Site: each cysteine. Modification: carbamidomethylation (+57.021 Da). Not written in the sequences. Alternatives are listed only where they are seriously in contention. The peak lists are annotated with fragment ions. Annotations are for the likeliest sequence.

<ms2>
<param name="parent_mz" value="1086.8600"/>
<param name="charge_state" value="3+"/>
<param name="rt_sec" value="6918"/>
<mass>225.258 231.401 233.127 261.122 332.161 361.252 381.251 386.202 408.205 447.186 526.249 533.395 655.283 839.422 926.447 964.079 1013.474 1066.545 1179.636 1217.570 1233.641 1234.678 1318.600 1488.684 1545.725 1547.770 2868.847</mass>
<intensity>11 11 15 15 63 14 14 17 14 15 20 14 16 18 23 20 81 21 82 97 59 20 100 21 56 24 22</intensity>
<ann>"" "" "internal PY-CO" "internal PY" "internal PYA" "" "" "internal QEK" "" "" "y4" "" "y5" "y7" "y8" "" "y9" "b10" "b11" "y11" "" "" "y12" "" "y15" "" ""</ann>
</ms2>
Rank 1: LAQEKPVGQDIPYAAMGGLTGFSSLAEGYMR at M+1
Probability correct: 90%
Modified residues: none
Molecular formula: C144H225N37O45S2
Observed mass: 3257.558 Da (M+1 peak)
Order not shown by the fragments: L1-D10, P12-M16, G17-L19, G21-F22, L25-A26, G28-R31

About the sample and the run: Sample organism: Homo sapiens. The sample: material: cultured cells; fraction: HILIC fraction 14. Proteins were digested with trypsin. Precursors were fragmented using HCD.